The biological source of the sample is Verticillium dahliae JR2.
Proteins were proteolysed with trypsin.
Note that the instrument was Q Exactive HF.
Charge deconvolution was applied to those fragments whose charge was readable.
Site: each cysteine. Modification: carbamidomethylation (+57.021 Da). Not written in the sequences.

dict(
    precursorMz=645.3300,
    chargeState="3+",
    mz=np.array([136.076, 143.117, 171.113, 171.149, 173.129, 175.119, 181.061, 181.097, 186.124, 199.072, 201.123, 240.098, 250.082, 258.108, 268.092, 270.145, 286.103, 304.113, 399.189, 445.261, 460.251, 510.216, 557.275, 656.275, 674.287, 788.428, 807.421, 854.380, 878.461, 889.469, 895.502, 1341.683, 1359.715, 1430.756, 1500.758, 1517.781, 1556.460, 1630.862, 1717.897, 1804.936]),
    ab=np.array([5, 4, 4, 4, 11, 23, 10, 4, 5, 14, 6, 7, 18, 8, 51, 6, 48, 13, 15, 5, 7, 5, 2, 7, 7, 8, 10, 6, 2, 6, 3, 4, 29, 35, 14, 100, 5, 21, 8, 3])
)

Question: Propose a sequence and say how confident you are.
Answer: (ac)-SSSLSASTYLAHIENRR, near certain

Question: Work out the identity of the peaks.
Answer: 136.076 -> immonium Y; 173.129 -> int(SL-28); 175.119 -> y1; 199.072 -> b2-18; 201.123 -> int(SL); 286.103 -> b3-18; 304.113 -> b3; 399.189 -> b4-18; 445.261 -> y3; 557.275 -> y4-17; 807.421 -> y6-17; 878.461 -> y7-17; 1341.683 -> y11-18; 1359.715 -> y11; 1430.756 -> y12; 1500.758 -> y13-17; 1517.781 -> y13; 1630.862 -> y14; 1717.897 -> y15; 1804.936 -> y16